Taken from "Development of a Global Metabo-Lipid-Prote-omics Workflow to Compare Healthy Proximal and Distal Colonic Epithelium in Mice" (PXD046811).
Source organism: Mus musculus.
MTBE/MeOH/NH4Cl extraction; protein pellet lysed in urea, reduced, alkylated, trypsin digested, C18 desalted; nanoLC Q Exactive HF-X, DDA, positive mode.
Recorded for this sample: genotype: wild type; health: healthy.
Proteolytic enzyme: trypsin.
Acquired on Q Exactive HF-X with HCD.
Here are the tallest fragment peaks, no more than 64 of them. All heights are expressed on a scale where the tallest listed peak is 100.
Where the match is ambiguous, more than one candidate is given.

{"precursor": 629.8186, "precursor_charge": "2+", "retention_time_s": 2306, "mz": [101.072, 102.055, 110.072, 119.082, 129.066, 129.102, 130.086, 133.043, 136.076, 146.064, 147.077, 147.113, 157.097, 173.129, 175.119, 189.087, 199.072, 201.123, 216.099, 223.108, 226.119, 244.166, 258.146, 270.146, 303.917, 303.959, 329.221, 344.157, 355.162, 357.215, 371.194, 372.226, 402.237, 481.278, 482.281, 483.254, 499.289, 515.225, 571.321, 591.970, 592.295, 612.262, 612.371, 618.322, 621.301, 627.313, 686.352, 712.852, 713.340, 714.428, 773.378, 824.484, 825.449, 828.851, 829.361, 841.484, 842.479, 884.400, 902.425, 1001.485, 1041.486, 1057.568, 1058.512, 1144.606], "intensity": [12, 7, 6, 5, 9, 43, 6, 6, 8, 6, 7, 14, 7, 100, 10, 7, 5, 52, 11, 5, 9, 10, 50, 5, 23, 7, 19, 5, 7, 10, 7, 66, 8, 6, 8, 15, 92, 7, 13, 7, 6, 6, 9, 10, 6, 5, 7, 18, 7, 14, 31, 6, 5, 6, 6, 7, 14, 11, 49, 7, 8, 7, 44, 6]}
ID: SLGVESDAQPQK
Conf.: almost certain, 99%
PTMs: none; Chemical formula: C52H87N15O21; Monoisotopic mass: 1257.6201 Da; Error: +2.0 ppm; Cleavages seen: 8 of 11; From protein: Stonin-1 (Ston1, Q8CDJ8); Organism: Mus musculus; Neutral mass: 1257.623 Da; Residues whose order the peaks leave open: S1-L2, A8-Q9, P10-Q11
Ions assigned: [(101.072, "imm. Q"), (102.055, "imm. E"), (129.102, "y1-H2O"), (130.086, "y1-NH3"), (147.113, "y1"), (157.097, "internal GV"), (173.129, "a2"), (201.123, "b2"), (226.119, "internal QP"), (258.146, "b3"), (329.221, "a4"), (357.215, "b4"), (372.226, "y3"), (483.254, "y4-NH3"), (571.321, "y5"), (621.301, "precursor-NH3++"), (686.352, "y6"), (773.378, "y7"), (902.425, "y8"), (1001.485, "y9"), (1041.486, "y10-NH3"), (1058.512, "y10")]